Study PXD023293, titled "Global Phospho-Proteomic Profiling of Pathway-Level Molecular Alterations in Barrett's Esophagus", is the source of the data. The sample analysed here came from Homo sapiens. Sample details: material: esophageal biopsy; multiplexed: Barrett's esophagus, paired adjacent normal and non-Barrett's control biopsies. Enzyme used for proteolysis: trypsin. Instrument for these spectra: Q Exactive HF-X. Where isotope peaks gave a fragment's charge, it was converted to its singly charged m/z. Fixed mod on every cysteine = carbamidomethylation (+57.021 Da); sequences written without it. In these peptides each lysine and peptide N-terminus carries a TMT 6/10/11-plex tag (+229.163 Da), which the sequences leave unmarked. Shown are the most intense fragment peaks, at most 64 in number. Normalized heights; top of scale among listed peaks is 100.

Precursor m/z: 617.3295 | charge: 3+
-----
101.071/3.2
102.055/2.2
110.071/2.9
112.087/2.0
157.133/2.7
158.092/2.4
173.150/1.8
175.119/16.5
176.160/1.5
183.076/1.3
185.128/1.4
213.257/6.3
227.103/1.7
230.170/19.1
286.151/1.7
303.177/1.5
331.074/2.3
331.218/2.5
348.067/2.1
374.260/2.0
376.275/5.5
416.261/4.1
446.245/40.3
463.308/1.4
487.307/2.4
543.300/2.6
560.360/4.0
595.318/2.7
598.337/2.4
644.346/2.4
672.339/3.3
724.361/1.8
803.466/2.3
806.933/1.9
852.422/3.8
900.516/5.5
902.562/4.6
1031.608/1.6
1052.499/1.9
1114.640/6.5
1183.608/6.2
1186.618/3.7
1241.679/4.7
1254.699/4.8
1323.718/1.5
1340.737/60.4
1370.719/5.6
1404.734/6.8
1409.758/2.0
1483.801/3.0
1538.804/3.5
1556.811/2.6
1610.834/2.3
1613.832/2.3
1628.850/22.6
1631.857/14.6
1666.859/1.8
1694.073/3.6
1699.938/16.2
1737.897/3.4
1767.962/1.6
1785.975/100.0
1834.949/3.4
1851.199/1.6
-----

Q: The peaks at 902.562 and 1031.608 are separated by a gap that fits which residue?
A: With a residue mass of 129.043, glutamate (E) matches the gap of 129.046.

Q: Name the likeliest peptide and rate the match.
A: TDPEM(+15.99)EKELQR
Est. probability: 0.99

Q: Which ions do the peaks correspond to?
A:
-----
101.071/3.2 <imm. Q>
102.055/2.2 <imm. E>
110.071/2.9 <unknown>
112.087/2.0 <imm. R-17>
157.133/2.7 <unknown>
158.092/2.4 <y1-17>
173.150/1.8 <unknown>
175.119/16.5 <y1>
176.160/1.5 <unknown>
183.076/1.3 <unknown>
185.128/1.4 <unknown>
213.257/6.3 <unknown>
227.103/1.7 <unknown>
230.170/19.1 <intact tag>
286.151/1.7 <y2-17>
303.177/1.5 <y2>
331.074/2.3 <unknown>
331.218/2.5 <b1>
348.067/2.1 <unknown>
374.260/2.0 <unknown>
376.275/5.5 <unknown>
416.261/4.1 <y3>
446.245/40.3 <b2>
463.308/1.4 <unknown>
487.307/2.4 <unknown>
543.300/2.6 <b3>
560.360/4.0 <unknown>
595.318/2.7 <unknown>
598.337/2.4 <unknown>
644.346/2.4 <a4>
672.339/3.3 <b4>
724.361/1.8 <unknown>
803.466/2.3 <unknown>
806.933/1.9 <unknown>
852.422/3.8 <unknown>
900.516/5.5 <unknown>
902.562/4.6 <y5>
1031.608/1.6 <y6>
1052.499/1.9 <unknown>
1114.640/6.5 <y7-64>
1183.608/6.2 <unknown>
1186.618/3.7 <unknown>
1241.679/4.7 <b7-64>
1254.699/4.8 <unknown>
1323.718/1.5 <unknown>
1340.737/60.4 <y9-64>
1370.719/5.6 <b8-64>
1404.734/6.8 <y9>
1409.758/2.0 <unknown>
1483.801/3.0 <b9-64>
1538.804/3.5 <unknown>
1556.811/2.6 <unknown>
1610.834/2.3 <unknown>
1613.832/2.3 <unknown>
1628.850/22.6 <unknown>
1631.857/14.6 <unknown>
1666.859/1.8 <unknown>
1694.073/3.6 <unknown>
1699.938/16.2 <unknown>
1737.897/3.4 <unknown>
1767.962/1.6 <unknown>
1785.975/100.0 <unknown>
1834.949/3.4 <unknown>
1851.199/1.6 <unknown>
-----

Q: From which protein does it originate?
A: Periplakin (PPL, O60437), residues 1240 to 1250.

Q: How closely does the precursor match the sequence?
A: m/z (calc) = 617.3292; error = +0.5 ppm.

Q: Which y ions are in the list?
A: y1, y2, y3, y5, y6 and y9.